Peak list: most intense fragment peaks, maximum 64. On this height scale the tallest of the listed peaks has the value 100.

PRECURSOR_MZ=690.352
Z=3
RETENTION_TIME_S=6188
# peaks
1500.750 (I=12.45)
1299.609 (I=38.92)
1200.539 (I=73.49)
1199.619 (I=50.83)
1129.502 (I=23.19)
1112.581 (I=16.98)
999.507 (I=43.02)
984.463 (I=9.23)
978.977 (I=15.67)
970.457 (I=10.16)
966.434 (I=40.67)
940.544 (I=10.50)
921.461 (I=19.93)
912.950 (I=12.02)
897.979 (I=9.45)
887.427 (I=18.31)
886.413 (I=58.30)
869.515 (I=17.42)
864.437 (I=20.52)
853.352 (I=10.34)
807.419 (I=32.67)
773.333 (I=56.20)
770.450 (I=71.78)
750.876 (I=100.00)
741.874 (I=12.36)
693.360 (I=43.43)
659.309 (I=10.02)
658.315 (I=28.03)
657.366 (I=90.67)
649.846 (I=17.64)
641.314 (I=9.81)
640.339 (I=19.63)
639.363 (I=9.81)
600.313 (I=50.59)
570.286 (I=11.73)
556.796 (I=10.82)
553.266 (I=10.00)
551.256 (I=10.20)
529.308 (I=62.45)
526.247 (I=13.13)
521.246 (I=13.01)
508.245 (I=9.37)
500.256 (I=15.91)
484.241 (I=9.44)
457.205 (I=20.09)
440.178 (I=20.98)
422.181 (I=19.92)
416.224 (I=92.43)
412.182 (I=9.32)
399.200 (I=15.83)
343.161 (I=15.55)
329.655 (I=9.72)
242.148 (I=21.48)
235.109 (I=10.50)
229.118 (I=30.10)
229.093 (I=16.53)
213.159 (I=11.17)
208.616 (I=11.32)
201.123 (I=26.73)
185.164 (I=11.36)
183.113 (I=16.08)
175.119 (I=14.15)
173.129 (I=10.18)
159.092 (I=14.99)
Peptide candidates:
#1 SIGMHPDDIYAVIQIPGSR (0.99)
PTMs: none
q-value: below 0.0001
Precursor neutral mass: 2068.034 Da
Order not fixed by the main ion series: S1-I2, G3-H5, P6-D8, P16-S18
Fragment ions: y4 416.224 | y6 657.366 | b11 1200.539 | y7 770.450 | y5 529.308 | b9 966.434 | b12 1299.609 | b2 201.123 | b10 1129.502 | internal IQ 242.148 | y6-NH3 640.339 | y8 869.515 | b2-H2O 183.113 | y4-NH3 399.200 | y1 175.119 | b5 526.247 | internal VI-CO 185.164 | y4^2 208.616 | internal VI 213.159 | internal YA 235.109 | y9 940.544 | b8 853.352 | a2 173.129 | y6-H2O 639.363
Probable second peptide in the scan: LDNNLDSVSLLIDHVC[Carbamidomethyl]SR, charge 3, m/z 690.68; its peaks: b2 229.118 | b3 343.161 | y3 422.181 | b4 457.205 | y4 521.246 | b5 570.286 | y6 773.333 | y7 886.413 | y8 999.507 | y9 1112.581 | y10 1199.619 | y13 1500.750

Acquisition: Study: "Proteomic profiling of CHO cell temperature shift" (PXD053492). In terms of species, the sample is from Cricetulus griseus. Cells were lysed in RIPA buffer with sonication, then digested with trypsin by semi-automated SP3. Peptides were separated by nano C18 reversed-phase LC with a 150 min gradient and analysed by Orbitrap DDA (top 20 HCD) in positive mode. Sample details: strain: CHO-K1 (monoclonal antibody producing); material: cells; medium: SFM-II; treatment: 37 °C (no shift). The proteins had been digested by trypsin. The instrument in this experiment was Orbitrap Eclipse; ions were fragmented by HCD.